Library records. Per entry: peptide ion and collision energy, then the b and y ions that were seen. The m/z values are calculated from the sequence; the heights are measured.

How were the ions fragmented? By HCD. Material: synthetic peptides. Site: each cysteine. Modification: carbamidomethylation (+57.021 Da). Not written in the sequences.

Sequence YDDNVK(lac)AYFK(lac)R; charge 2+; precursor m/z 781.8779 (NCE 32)
• 175.119 50 <y1>
• 279.098 21 <b2>
• 375.235 11 <y2>
• 394.124 20 <b3>
• 478.764 2 <y6++>
• 508.167 24 <b4>
• 522.303 37 <y3>
• 607.236 13 <b5>
• 685.367 31 <y4>
• 756.404 80 <y5>
• 807.352 3 <b6>
• 956.520 100 <y6>
• 1055.588 12 <y7>
• 1169.631 7 <y8>
• 1284.658 8 <y9>
• 1399.685 2 <y10>

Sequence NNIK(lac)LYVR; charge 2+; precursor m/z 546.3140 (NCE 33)
• 175.119 39 <y1>
• 229.093 48 <b2>
• 274.187 10 <y2>
• 342.177 15 <b3>
• 375.729 3 <y5++>
• 432.271 5 <y6++>
• 437.251 29 <y3>
• 542.293 2 <b4>
• 550.335 62 <y4>
• 655.377 2 <b5>
• 750.451 100 <y5>
• 863.535 43 <y6>
• 977.578 3 <y7>

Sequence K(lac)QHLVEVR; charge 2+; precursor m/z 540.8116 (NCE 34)
• 175.119 39 <y1>
• 274.187 50 <y2>
• 329.182 17 <b2>
• 376.724 42 <y6++>
• 403.230 15 <y3>
• 440.754 3 <y7++>
• 466.241 26 <b3>
• 502.298 36 <y4>
• 579.325 10 <b4>
• 615.382 50 <y5>
• 678.393 7 <b5>
• 752.441 100 <y6>
• 807.436 13 <b6>
• 880.500 17 <y7>
• 906.504 2 <b7>

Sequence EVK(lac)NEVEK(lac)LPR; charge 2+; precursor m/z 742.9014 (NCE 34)
• 175.119 19 <y1>
• 229.118 6 <b2>
• 272.172 51 <y2>
• 385.256 22 <y3>
• 429.234 15 <b3>
• 543.277 3 <b4>
• 585.372 25 <y4>
• 628.846 2 <y9++>
• 672.320 7 <b5>
• 714.414 51 <y5>
• 813.483 50 <y6>
• 942.525 45 <y7>
• 1056.568 100 <y8>
• 1256.684 27 <y9>

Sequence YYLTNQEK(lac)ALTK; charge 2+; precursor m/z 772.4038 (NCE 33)
• 147.113 74 <y1>
• 248.160 48 <y2>
• 327.134 100 <b2>
• 361.245 17 <y3>
• 432.282 34 <y4>
• 440.218 25 <b3>
• 632.398 22 <y5>
• 761.440 36 <y6>
• 889.499 27 <y7>
• 1003.542 65 <y8>
• 1104.589 99 <y9>
• 1217.674 89 <y10>

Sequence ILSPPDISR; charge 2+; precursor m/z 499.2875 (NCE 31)
• 175.119 6 <y1>
• 227.175 40 <b2>
• 262.151 3 <y2>
• 294.161 5 <y5++>
• 314.207 7 <b3>
• 342.687 60 <y6++>
• 375.235 17 <y3>
• 386.203 7 <y7++>
• 490.262 7 <y4>
• 587.315 47 <y5>
• 623.340 1 <b6>
• 684.367 43 <y6>
• 771.400 100 <y7>
• 884.484 13 <y8>

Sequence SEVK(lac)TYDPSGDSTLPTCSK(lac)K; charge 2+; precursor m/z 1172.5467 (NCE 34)
• 217.082 100 <b2>
• 316.150 68 <b3>
• 347.229 40 <y2>
• 434.261 48 <y3>
• 516.266 61 <b4>

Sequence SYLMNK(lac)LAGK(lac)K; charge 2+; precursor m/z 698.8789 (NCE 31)
• 147.113 38 <y1>
• 251.103 100 <b2>
• 347.229 9 <y2>
• 364.187 41 <b3>
• 404.250 33 <y3>
• 475.287 45 <y4>
• 573.831 2 <y9++>
• 588.372 39 <y5>
• 609.270 3 <b5>
• 788.488 23 <y6>
• 809.386 4 <b6>
• 902.531 47 <y7>
• 922.470 1 <b7>
• 1033.571 63 <y8>
• 1146.655 26 <y9>
• 1250.645 2 <b10>